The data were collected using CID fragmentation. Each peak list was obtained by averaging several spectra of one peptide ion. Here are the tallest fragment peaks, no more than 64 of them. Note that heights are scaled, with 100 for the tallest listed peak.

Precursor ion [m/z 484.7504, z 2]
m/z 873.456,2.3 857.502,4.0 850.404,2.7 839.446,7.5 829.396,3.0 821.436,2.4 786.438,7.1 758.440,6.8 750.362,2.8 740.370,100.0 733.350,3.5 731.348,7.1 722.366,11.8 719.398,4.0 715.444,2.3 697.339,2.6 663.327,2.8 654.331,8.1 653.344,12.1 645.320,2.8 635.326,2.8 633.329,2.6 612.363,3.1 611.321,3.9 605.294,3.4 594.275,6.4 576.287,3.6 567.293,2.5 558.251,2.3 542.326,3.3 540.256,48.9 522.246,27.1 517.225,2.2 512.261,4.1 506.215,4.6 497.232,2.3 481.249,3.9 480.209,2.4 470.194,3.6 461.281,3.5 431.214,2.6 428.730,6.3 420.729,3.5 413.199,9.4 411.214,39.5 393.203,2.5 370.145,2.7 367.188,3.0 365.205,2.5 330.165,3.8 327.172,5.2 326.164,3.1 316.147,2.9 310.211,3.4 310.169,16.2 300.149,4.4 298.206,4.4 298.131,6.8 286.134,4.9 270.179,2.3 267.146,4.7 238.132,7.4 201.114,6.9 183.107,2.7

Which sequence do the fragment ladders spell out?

Precursor record: m/z 484.7504 | charge 2+ | neutral mass 967.486 Da.

Series: y; read from: C-terminus; start: water plus a proton (19.018):
y2 310.169: +291.151 = possibly K + Y
y3 411.214: +101.045 = T
y4 540.256: +129.042 = E
y5 653.344: +113.088 = L/I
y6 740.370: +87.026 = S
y7 839.446: +99.076 = V
Step from the final y ion to the whole peptide (MH+): 129.05 = E

From these steps alone: EVSLET<291.151>. Read L as L or I.

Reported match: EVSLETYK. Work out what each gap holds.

- YK: calculated 291.158, observed 291.151
Peptide mass: 967.486 Da (calculated).

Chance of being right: 99%
Marked peaks: y6 (740.370) | y4 (540.256) | y3 (411.214) | y4-H2O (522.246) | y2 (310.169) | y5 (653.344) | y6-H2O (722.366) | y7 (839.446) | a2 (201.114) | b3-H2O (298.131) | y5²⁺ (327.172) | SLE internal (330.165) | b3 (316.147) | y5-H2O (635.326) | y3-H2O (393.203) | y7-H2O (821.436)